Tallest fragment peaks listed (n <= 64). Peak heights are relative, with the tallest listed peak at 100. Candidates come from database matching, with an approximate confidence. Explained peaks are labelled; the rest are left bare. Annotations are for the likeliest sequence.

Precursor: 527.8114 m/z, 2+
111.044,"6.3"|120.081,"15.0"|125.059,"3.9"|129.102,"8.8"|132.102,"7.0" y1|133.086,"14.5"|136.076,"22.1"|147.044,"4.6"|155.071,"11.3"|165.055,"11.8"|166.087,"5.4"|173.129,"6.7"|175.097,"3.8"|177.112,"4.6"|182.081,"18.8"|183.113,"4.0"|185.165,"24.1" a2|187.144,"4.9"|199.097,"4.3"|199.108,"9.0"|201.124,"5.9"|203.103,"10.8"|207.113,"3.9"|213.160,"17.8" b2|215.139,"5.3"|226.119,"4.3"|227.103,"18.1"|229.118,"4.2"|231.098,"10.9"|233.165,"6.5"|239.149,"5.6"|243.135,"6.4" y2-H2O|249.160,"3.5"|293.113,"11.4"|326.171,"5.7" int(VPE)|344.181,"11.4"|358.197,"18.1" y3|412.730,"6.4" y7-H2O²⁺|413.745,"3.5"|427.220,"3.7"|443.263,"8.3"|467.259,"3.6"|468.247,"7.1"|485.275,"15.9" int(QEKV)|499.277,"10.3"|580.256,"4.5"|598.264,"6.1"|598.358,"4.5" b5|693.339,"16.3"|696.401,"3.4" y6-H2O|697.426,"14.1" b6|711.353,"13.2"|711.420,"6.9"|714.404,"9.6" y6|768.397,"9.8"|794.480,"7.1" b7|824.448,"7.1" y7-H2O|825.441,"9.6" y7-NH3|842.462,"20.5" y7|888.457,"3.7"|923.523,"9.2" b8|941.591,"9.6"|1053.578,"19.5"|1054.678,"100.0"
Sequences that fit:
1. VLQEKVPEI	99%
Chemical formula: C48H83N11O15
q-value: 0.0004
Species: Homo sapiens
Observed mass: 1053.608 Da

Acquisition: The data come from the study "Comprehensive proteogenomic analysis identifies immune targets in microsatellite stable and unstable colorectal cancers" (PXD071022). Origin (species): Homo sapiens. The sample: material: primary tumor tissue (colon); clinical group: colorectal signet ring cell carcinoma; extract: HLA class I peptides (W6/32 immunoprecipitation). The experiment did not involve protease digestion of the sample. Acquisition instrument: Orbitrap Ascend.